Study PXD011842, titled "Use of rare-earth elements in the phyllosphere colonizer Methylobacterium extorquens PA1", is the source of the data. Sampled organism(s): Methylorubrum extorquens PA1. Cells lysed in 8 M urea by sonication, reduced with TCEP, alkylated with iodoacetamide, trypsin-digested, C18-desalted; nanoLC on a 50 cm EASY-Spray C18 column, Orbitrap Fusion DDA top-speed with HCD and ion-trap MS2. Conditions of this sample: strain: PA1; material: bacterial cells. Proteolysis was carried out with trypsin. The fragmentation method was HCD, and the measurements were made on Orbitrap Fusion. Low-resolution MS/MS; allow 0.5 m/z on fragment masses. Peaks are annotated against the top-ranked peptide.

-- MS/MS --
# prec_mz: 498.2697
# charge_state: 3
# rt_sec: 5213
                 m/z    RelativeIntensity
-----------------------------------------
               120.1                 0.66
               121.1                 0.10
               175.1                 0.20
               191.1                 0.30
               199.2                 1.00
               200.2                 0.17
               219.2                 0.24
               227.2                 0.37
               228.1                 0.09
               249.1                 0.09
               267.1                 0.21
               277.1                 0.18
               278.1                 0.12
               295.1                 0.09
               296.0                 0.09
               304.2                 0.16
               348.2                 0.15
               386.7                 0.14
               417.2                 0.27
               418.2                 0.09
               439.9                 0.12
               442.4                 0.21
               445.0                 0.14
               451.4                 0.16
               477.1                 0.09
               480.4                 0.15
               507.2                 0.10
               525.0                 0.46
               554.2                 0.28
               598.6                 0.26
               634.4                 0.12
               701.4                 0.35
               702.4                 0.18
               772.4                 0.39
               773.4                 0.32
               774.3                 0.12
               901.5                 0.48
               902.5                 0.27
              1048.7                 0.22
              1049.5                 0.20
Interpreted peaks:
y1 +R	175.1
y2 +E	304.2
y3 +I	417.2
y4 +H	554.2
y5 +F	701.4
y6 +A	772.4
y6²⁺	386.7
y7 +E	901.5
y7²⁺	451.4
y8 +F	1048.7
y8²⁺	525.0
y9²⁺ +F	598.6
b2 +LL	227.2
y7-H2O²⁺	442.4
a2	199.2
F immonium	120.1
y3 13C	418.2
y5 13C	702.4
y7 13C	902.5
Likeliest peptide: LLAFFEAFHIER (confidence 0.99)
Modified residues: none
Mass error: -0.1 ppm
Intensity explained: 66%
Bond coverage: 10 of 11
Measured neutral mass: 1491.787 Da